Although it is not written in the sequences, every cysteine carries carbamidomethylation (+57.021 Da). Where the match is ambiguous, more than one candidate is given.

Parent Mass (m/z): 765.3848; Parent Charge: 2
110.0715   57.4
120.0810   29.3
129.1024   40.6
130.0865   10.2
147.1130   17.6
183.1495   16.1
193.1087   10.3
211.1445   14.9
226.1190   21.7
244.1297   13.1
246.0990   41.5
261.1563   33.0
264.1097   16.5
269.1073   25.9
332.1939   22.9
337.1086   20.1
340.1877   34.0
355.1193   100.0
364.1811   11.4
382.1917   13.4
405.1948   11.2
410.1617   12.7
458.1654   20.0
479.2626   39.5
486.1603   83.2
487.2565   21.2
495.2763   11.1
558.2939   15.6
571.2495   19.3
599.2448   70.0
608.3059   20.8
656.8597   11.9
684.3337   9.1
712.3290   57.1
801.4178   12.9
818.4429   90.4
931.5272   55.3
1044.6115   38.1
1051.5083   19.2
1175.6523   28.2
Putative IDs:
1. GCHMILPIEFANK - confident
Modifications: only the fixed ones
Elemental formula: C68H108N18O18S2
Precursor error: +1.3 ppm
Explained intensity: 90%
Cleavages seen: 11 of 12
Fragment matches: b(3) at 355.1193 | y(7) at 818.4429 | b(4) at 486.1603 | b(5) at 599.2448 | immonium H at 110.0715 | b(6) at 712.3290 | y(8) at 931.5272 | y(1)-H2O at 129.1024 | y(4) at 479.2626 | y(9) at 1044.6115 | internal-PIE at 340.1877 | y(2) at 261.1563 | immonium F at 120.0810 | y(10) at 1175.6523 | internal-HM at 269.1073 | y(3) at 332.1939 | internal-PIEF at 487.2565 | y(5) at 608.3059 | b(3)-H2O at 337.1086 | a(4) at 458.1654 | a(5) at 571.2495 | b(9) at 1051.5083 | y(1) at 147.1130 | internal-LP-CO at 183.1495 | internal-PIEFA at 558.2939 | internal-LP at 211.1445 | internal-HMI at 382.1917 | y(2)-NH3 at 244.1297 | y(7)-NH3 at 801.4178 | y(11)^2 at 656.8597 | b(7)^2 at 405.1948 | internal-HMIL at 495.2763 | y(1)-NH3 at 130.0865 | a(6) at 684.3337

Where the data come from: Biological source: Borreliella burgdorferi. Recorded for this sample: run type: fraction series; strain: B31-5A4; extract: total proteome, high pH reversed-phase fractionation; fraction: fraction 10.